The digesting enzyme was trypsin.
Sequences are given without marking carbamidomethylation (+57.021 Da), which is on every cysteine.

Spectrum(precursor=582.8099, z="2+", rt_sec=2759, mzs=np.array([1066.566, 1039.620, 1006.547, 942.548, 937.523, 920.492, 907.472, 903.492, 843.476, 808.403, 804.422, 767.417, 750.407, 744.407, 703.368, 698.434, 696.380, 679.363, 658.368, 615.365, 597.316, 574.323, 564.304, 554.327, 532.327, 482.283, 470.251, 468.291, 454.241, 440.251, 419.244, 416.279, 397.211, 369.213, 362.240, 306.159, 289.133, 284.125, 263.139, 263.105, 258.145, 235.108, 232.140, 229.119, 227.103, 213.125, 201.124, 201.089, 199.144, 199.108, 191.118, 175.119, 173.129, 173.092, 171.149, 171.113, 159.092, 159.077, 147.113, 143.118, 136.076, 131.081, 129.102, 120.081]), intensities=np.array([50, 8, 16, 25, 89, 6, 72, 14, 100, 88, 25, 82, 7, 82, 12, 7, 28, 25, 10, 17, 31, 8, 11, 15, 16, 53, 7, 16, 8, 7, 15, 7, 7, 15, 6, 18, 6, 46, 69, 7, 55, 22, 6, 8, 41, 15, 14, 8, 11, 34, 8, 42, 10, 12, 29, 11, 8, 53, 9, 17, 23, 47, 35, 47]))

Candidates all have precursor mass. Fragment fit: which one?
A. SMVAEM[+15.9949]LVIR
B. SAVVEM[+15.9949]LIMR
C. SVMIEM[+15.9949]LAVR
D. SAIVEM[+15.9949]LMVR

It is B, SAVVEM[+15.9949]LIMR. Number of matched b and y ions: 1 for A, 11 for B, 1 for C and 3 for D.

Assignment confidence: 99%
Marked peaks: 131.081 -> a2; 159.077 -> b2; 175.119 -> y1; 258.145 -> b3; 289.133 -> y2-NH3; 306.159 -> y2; 419.244 -> y3; 454.241 -> y7^2+; 532.327 -> y4; 615.365 -> y5-CH4SO; 679.363 -> y5; 744.407 -> y6-CH4SO; 808.403 -> y6; 843.476 -> y7-CH4SO; 907.472 -> y7; 942.548 -> y8-CH4SO; 1006.547 -> y8